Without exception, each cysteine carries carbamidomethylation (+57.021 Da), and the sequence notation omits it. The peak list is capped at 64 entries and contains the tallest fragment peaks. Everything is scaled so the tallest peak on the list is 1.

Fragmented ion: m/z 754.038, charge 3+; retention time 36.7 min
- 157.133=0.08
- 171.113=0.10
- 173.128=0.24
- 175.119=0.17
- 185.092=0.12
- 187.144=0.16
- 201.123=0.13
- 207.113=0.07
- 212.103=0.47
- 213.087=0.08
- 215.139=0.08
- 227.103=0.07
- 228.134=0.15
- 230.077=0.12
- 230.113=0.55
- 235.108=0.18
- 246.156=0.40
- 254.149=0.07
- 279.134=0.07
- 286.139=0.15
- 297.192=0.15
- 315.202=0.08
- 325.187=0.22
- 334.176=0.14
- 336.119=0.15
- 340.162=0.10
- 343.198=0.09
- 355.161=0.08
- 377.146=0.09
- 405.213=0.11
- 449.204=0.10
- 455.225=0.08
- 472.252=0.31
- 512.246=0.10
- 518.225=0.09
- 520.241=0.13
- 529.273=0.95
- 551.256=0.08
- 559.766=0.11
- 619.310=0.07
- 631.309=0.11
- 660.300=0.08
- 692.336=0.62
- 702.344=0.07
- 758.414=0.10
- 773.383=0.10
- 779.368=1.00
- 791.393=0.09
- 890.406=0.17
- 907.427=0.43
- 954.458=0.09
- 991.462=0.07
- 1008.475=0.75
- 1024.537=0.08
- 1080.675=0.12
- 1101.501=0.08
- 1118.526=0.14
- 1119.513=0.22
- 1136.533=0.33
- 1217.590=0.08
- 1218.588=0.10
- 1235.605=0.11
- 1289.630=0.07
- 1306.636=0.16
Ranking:
* AASLYDGLYAVQTQSYGPEAR 99%
Monoisotopic mass: 2259.0808 Da
Bond coverage: 14 of 20
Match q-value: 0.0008
Protein's organism: Methanothermobacter thermautotrophicus
Measured neutral mass: 2259.092 Da
Assignments:
- 157.133=0.08 = n/a
- 171.113=0.10 = int GL
- 173.128=0.24 = int SL-CO
- 175.119=0.17 = y1
- 185.092=0.12 = n/a
- 187.144=0.16 = n/a
- 201.123=0.13 = int SL
- 207.113=0.07 = int YA-CO
- 212.103=0.47 = b3-H2O
- 213.087=0.08 = n/a
- 215.139=0.08 = n/a
- 227.103=0.07 = int PE
- 228.134=0.15 = int VQ
- 230.077=0.12 = n/a
- 230.113=0.55 = b3
- 235.108=0.18 = int YA
- 246.156=0.40 = y2
- 254.149=0.07 = n/a
- 279.134=0.07 = n/a
- 286.139=0.15 = int DGL
- 297.192=0.15 = n/a
- 315.202=0.08 = a4
- 325.187=0.22 = b4-H2O
- 334.176=0.14 = int GLY
- 336.119=0.15 = int YDG
- 340.162=0.10 = n/a
- 343.198=0.09 = b4
- 355.161=0.08 = int GPEA
- 377.146=0.09 = n/a
- 405.213=0.11 = int GLYA
- 449.204=0.10 = int LYDG
- 455.225=0.08 = y4-NH3
- 472.252=0.31 = y4
- 512.246=0.10 = y5-NH3
- 518.225=0.09 = n/a
- 520.241=0.13 = n/a
- 529.273=0.95 = y5
- 551.256=0.08 = n/a
- 559.766=0.11 = y10-H2O^2+
- 619.310=0.07 = n/a
- 631.309=0.11 = n/a
- 660.300=0.08 = b7-H2O
- 692.336=0.62 = y6
- 702.344=0.07 = n/a
- 758.414=0.10 = n/a
- 773.383=0.10 = b8-H2O
- 779.368=1.00 = y7
- 791.393=0.09 = b8
- 890.406=0.17 = y8-NH3
- 907.427=0.43 = y8
- 954.458=0.09 = b9
- 991.462=0.07 = n/a
- 1008.475=0.75 = y9
- 1024.537=0.08 = n/a
- 1080.675=0.12 = n/a
- 1101.501=0.08 = n/a
- 1118.526=0.14 = y10-H2O
- 1119.513=0.22 = y10-NH3
- 1136.533=0.33 = y10
- 1217.590=0.08 = y11-H2O
- 1218.588=0.10 = y11-H2O M+1
- 1235.605=0.11 = y11
- 1289.630=0.07 = n/a
- 1306.636=0.16 = y12

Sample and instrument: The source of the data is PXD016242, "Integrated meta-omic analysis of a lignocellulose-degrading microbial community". The sample: organism: SEM1b microbial consortium (Ruminiclostridium thermocellum, Coprothermobacter proteolyticus, Methanothermobacter thermautotrophicus and others); material: cells from culture; medium: spruce cellulose medium; time: 13 h. The proteins were cleaved with trypsin. Acquisition details: instrument Q Exactive, fragmentation HCD.